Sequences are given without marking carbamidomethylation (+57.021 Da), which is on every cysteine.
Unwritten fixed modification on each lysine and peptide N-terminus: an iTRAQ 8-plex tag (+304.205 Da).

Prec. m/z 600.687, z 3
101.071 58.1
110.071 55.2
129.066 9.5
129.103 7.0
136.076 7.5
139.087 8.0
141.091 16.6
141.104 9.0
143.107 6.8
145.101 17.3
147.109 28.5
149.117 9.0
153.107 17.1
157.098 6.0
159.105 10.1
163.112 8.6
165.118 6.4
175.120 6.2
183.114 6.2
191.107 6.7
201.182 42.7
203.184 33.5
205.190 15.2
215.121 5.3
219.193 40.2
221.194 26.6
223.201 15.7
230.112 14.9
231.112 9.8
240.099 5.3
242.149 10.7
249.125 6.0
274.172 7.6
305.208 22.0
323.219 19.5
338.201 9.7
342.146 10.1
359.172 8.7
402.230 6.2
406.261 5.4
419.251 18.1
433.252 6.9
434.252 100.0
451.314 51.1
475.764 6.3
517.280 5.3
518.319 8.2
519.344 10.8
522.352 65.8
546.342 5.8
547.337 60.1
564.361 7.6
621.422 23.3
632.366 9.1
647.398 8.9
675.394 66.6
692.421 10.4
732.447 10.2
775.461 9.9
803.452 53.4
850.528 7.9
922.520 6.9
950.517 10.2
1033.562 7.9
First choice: ELQQFTQVAK
Reliability: 99%
Modifications: only the fixed ones; Formula: C67[13C]14H134N20[15N]2O23; Calculated monoisotopic mass: 1799.0403 Da; Bonds covered: 8 of 9; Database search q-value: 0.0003; Residues whose order the peaks leave open: T6-Q7
Labelled peaks: 434.252 -> b1, 675.394 -> b3, 522.352 -> y2, 547.337 -> b2, 101.071 -> imm(Q), 803.452 -> b4, 451.314 -> y1, 621.422 -> y3, 305.208 -> tag ion, 230.112 -> int. TQ, 519.344 -> a2, 242.149 -> int. LQ, 732.447 -> y4-NH3, 950.517 -> b5, 775.461 -> a4, 647.398 -> a3, 850.528 -> y5, 1033.562 -> b6-H2O, 922.520 -> a5, 406.261 -> a1

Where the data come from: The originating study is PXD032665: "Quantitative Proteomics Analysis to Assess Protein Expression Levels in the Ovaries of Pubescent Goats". Species: Capra hircus. Sample details: strain: Anhui white goat; material: ovary; itraq mix: prepubertal and pubertal ovaries. Proteins were proteolysed with trypsin. Spectra were acquired on Q Exactive HF.